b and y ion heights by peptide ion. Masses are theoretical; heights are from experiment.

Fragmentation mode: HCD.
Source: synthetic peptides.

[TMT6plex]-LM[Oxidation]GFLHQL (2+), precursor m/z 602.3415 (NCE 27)
[132.102,10] (y(1)),
[260.160,260] (y(2)),
[343.254,40] (b(1)),
[397.219,240] (y(3)),
[472.765,550] (b(6)^2),
[490.290,20] (b(2)),
[510.303,30] (y(4)),
[536.794,1000] (b(7)^2),
[547.311,20] (b(3)),
[694.380,110] (b(4)),
[807.464,350] (b(5)),
[944.523,250] (b(6))

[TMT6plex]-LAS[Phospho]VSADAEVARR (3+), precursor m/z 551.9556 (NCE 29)
[175.119,220] (y(1)),
[201.632,10] (y(3)^2),
[251.166,150] (y(4)^2),
[315.688,40] (y(5)^2),
[331.220,20] (y(2)),
[343.254,50] (b(1)),
[351.206,1000] (y(6)^2),
[402.257,40] (y(3)),
[408.720,70] (y(7)^2),
[414.291,50] (b(2)),
[444.238,50] (y(8)^2),
[487.754,100] (y(9)^2),
[501.326,50] (y(4)),
[537.289,300] (y(10)^2),
[630.368,20] (y(5)),
[740.374,40] (b(12)^2),
[953.454,70] (b(7))

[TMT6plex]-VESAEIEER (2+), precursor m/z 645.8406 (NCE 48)
[175.119,1000] (y(1)),
[304.162,720] (y(2)),
[329.239,310] (b(1)),
[433.204,60] (y(3)),
[458.281,310] (b(2)),
[545.313,380] (b(3)),
[546.288,180] (y(4)),
[616.350,370] (b(4)),
[675.331,20] (y(5)),
[745.393,530] (b(5)),
[833.400,90] (y(7)),
[858.477,50] (b(6)),
[962.443,40] (y(8)),
[987.520,20] (b(7))

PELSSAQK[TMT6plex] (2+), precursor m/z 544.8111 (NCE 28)
[227.103,1000] (b(2)),
[340.187,490] (b(3)),
[375.221,60] (y(5)^2),
[376.276,370] (y(1)),
[427.219,260] (b(4)),
[431.763,110] (y(6)^2),
[504.334,560] (y(2)),
[514.251,90] (b(5)),
[575.371,350] (y(3)),
[585.288,90] (b(6)),
[662.403,540] (y(4)),
[749.435,850] (y(5)),
[862.520,500] (y(6))

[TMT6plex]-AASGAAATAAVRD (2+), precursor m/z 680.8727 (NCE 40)
[290.146,180] (y(2)),
[301.207,1000] (b(1)),
[372.244,560] (b(2)),
[389.214,100] (y(3)),
[459.276,280] (b(3)),
[460.251,90] (y(4)),
[516.298,280] (b(4)),
[531.289,140] (y(5)),
[587.335,690] (b(5)),
[614.354,290] (b(12)^2),
[632.336,100] (y(6)),
[658.372,780] (b(6)),
[703.373,140] (y(7)),
[729.409,570] (b(7)),
[774.410,160] (y(8)),
[830.457,270] (b(8)),
[845.448,100] (y(9)),
[901.494,240] (b(9)),
[902.469,320] (y(10)),
[972.531,320] (b(10)),
[989.501,340] (y(11)),
[1060.538,440] (y(12)),
[1071.600,130] (b(11))

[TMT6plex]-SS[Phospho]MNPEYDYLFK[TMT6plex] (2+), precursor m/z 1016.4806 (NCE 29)
[317.202,190] (b(1)),
[376.276,840] (y(1)),
[484.201,190] (b(2)),
[523.344,380] (y(2)),
[636.428,230] (y(3)),
[729.284,960] (b(4)),
[799.492,810] (y(4)),
[914.518,170] (y(5)),
[1077.582,170] (y(6)),
[1206.624,100] (y(7)),
[1233.470,260] (b(8)),
[1303.677,1000] (y(8)),
[1417.720,270] (y(9)),
[1509.617,100] (b(10)),
[1548.761,290] (y(10))

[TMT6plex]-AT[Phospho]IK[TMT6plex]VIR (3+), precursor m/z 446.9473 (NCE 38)
[175.119,1000] (y(1)),
[288.203,120] (y(2)),
[301.207,140] (b(1)),
[372.768,110] (y(4)^2),
[387.271,100] (y(3)),
[429.310,430] (y(5)^2),
[476.785,220] (b(4)^2),
[482.221,50] (b(2)),
[526.320,150] (b(5)^2),
[582.862,60] (b(6)^2)

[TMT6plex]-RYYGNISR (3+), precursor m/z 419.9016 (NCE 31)
[175.119,570] (y(1)),
[193.639,240] (b(1)^2),
[262.151,430] (y(2)),
[375.235,310] (y(3)),
[385.213,180] (b(4)^2),
[386.271,60] (b(1)),
[442.235,1000] (b(5)^2),
[489.278,370] (y(4)),
[498.777,330] (b(6)^2),
[542.293,370] (b(7)^2),
[546.299,960] (y(5)),
[709.363,250] (y(6)),
[769.419,110] (b(4)),
[872.426,280] (y(7)),
[883.462,350] (b(5))

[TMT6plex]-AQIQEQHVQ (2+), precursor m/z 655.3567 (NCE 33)
[147.076,30] (y(1)),
[246.145,70] (y(2)),
[301.207,20] (b(1)),
[383.204,130] (y(3)),
[429.266,60] (b(2)),
[511.262,30] (y(4)),
[532.788,1000] (b(7)^2),
[542.350,90] (b(3)),
[582.322,300] (b(8)^2),
[670.409,100] (b(4)),
[799.451,210] (b(5)),
[927.510,510] (b(6)),
[1064.569,40] (b(7))

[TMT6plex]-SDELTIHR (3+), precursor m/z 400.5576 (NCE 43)
[156.593,50] (y(2)^2),
[175.119,480] (y(1)),
[213.135,10] (y(3)^2),
[312.178,290] (y(2)),
[317.202,110] (b(1)),
[425.262,180] (y(3)),
[432.229,1000] (b(2)),
[526.310,180] (y(4)),
[561.272,480] (b(3)),
[639.394,10] (y(5)),
[674.356,40] (b(4))

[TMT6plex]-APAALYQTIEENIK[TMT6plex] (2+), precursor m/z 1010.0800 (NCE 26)
[301.207,1000] (b(1)),
[376.276,420] (y(1)),
[469.297,90] (b(3)),
[489.360,120] (y(2)),
[540.334,200] (b(4)),
[603.403,220] (y(3)),
[653.418,400] (b(5)),
[732.445,180] (y(4)),
[816.482,170] (b(6)),
[859.980,730] (y(13)^2),
[861.488,230] (y(5)),
[944.540,130] (b(7)),
[974.572,180] (y(6)),
[1045.588,80] (b(8)),
[1075.620,160] (y(7)),
[1158.672,80] (b(9)),
[1203.678,130] (y(8)),
[1287.715,50] (b(10)),
[1366.742,100] (y(9)),
[1416.757,40] (b(11)),
[1718.953,70] (y(13))

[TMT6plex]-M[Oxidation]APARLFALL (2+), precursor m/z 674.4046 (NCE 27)
[132.102,30] (y(1)),
[245.186,190] (y(2)),
[377.206,320] (b(1)),
[386.720,150] (b(5)^2),
[443.263,50] (b(6)^2),
[448.243,220] (b(2)),
[516.797,90] (b(7)^2),
[552.315,260] (b(8)^2),
[608.857,1000] (b(9)^2),
[900.567,140] (y(8)),
[971.604,150] (y(9)),
[1103.623,30] (b(8))

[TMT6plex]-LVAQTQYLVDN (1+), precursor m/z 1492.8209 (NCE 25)
[343.254,130] (b(1)),
[442.323,310] (b(2)),
[460.240,10] (y(4)),
[513.360,260] (b(3)),
[623.304,30] (y(5)),
[641.418,500] (b(4)),
[742.466,460] (b(5)),
[751.362,10] (y(6)),
[870.525,710] (b(6)),
[980.468,30] (y(8)),
[1033.588,880] (b(7)),
[1051.505,40] (y(9)),
[1146.672,1000] (b(8)),
[1150.574,20] (y(10)),
[1245.740,950] (b(9)),
[1360.767,650] (b(10))